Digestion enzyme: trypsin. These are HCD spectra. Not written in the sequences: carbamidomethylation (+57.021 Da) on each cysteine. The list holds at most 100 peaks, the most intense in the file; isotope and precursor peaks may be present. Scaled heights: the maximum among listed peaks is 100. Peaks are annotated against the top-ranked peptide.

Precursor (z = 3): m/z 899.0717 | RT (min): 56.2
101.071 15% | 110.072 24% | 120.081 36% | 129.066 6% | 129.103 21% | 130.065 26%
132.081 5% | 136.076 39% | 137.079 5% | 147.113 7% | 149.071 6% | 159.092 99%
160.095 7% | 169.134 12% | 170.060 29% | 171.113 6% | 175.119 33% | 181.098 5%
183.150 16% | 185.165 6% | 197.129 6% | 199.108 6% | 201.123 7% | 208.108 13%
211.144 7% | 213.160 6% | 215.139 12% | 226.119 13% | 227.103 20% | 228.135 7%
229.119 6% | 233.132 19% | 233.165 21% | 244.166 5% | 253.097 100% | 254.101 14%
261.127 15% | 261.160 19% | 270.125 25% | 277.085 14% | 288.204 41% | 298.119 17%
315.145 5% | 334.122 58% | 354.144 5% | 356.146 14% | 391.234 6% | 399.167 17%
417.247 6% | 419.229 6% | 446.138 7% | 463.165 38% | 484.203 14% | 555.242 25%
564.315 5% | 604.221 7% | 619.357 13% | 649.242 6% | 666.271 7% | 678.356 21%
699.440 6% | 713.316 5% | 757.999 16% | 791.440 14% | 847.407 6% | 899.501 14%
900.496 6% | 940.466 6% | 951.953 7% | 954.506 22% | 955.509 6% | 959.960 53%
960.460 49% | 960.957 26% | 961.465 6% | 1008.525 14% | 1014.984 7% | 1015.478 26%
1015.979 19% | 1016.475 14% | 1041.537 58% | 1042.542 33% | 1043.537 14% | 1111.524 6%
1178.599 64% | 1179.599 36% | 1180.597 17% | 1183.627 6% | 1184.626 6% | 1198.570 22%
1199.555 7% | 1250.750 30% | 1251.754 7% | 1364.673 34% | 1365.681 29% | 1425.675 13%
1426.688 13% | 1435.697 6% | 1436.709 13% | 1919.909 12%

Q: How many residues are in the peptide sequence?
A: 20 amino acid residues.

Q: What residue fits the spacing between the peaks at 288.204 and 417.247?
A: Gap of 129.043 observed, consistent with residue mass 129.043 for glutamate (E).

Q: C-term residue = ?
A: R = arginine.

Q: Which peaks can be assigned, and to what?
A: 175.119 -> y1 +R, 288.204 -> y2 +L, 417.247 -> y3 +E, 564.315 -> y4 +F, 678.356 -> y5 +N, 791.440 -> y6 +I, 954.506 -> y7 +Y, 1041.537 -> y8 +S, 1178.599 -> y9 +H, 1364.673 -> y10 +W, 1435.697 -> y11 +A, 959.960 -> y15++, 334.122 -> b2 +WM[Oxidation], 463.165 -> b3 +E, 649.242 -> b4 +W, 1014.984 -> y16-H2O++, 1015.478 -> y16-NH3++, 270.125 -> b2-CH4SO, 399.167 -> b3-CH4SO, 199.108 -> int(PE-CO), 226.119 -> int(QP), 227.103 -> int(PE), 228.135 -> int(IN), 277.085 -> int(M[Oxidation]E), 315.145 -> int(WQ), 356.146 -> int(PEE), 484.203 -> int(QPEE), 555.242 -> int(PEEQA), 101.071 -> imm(Q), 110.072 -> imm(H), 120.081 -> imm(F), 136.076 -> imm(Y), 159.092 -> imm(W), 137.079 -> imm(Y) isotope, 160.095 -> imm(W) isotope, 955.509 -> y7 isotope, 960.460 -> y15++ isotope, 960.957 -> y15++ 2nd isotope, 961.465 -> y15++ 3rd isotope, 1015.979 -> y16-NH3++ isotope, 1016.475 -> y16-NH3++ 2nd isotope, 1042.542 -> y8 isotope, 1043.537 -> y8 2nd isotope, 1179.599 -> y9 isotope, 1180.597 -> y9 2nd isotope, 1365.681 -> y10 isotope

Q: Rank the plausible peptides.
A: WM[Oxidation]EWQPEEQAWHSYINFELR (99%)

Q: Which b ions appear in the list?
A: b2, b3 and b4.